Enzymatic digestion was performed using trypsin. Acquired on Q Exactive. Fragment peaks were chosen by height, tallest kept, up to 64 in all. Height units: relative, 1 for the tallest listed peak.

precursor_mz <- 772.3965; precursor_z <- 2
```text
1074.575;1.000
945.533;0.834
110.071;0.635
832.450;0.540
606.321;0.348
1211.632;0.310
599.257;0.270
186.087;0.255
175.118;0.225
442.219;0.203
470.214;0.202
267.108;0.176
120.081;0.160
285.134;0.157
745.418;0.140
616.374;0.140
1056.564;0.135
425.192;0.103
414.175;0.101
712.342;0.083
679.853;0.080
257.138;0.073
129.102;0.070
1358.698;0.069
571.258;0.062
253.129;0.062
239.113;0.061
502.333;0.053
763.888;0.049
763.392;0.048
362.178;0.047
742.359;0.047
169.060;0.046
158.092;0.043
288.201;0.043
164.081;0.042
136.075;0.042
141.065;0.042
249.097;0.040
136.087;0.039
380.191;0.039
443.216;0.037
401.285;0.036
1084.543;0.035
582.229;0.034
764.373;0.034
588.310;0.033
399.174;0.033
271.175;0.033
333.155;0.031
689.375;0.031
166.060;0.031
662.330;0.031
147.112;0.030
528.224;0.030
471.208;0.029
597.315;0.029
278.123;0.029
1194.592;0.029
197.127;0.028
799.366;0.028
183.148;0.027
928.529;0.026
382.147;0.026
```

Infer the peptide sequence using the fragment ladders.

Neutral mass 1542.778 Da (precursor m/z 772.3965, 2+).

From the C-terminus, the y series, with water plus one proton (19.018) as its origin:
y1 175.118: +156.100 = R
y2 288.201: +113.083 = L/I
y3 401.285: +113.084 = L/I
y4 502.333: +101.048 = T
y5 616.374: +114.041 = N
y6 745.418: +129.044 = E
y7 832.450: +87.032 = S
y8 945.533: +113.083 = L/I
y9 1074.575: +129.042 = E
y10 1211.632: +137.057 = H
y11 1358.698: +147.066 = F
Last y ion to whole peptide (MH+): 185.09 = possibly A + N, or G + Q

b ladder (N-terminus first), start = proton (1.007):
b2 186.087: +185.080 = possibly A + N, or G + Q
b3 333.155: +147.068 = F
b4 470.214: +137.059 = H
b5 599.257: +129.043 = E
b6 712.342: +113.085 = L/I
b7 799.366: +87.024 = S

Reading, N- to C-terminus: [gap 185.080]FHELSENTLLR (unresolved stretches are given as masses). Mass does not tell L from I, so L stands for either.

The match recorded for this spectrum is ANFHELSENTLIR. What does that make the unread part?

185.080 Da is AN, whose residues add up to 185.080.
Total: 1542.779 Da calculated, 1542.778 Da from the precursor.

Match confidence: 99%
Matched peaks:
- H immonium, 110.07
- F immonium, 120.08
- a2, 158.09
- b2-NH3, 169.06
- y1, 175.12
- b2, 186.09
- int. HE-CO, 239.11
- int. HE-H2O, 249.10
- int. FH-CO, 257.14
- int. HE, 267.11
- y2-NH3, 271.18
- int. FH, 285.13
- y2, 288.20
- b3, 333.16
- int. HEL, 380.19
- int. NFH, 399.17
- y3, 401.29
- int. FHE, 414.18
- a4, 442.22
- b4, 470.21
- y4, 502.33
- a5, 571.26
- b5-NH3, 582.23
- y10-H2O²⁺, 597.32
- b5, 599.26
- y10²⁺, 606.32
- y5, 616.37
- y11²⁺, 679.85
- b6, 712.34
- y6, 745.42
- p-H2O²⁺, 763.39
- p-NH3²⁺, 763.89
- b7, 799.37
- y7, 832.45
- y8, 945.53
- y9-H2O, 1056.56
- y9, 1074.58
- y10, 1211.63
- y11, 1358.70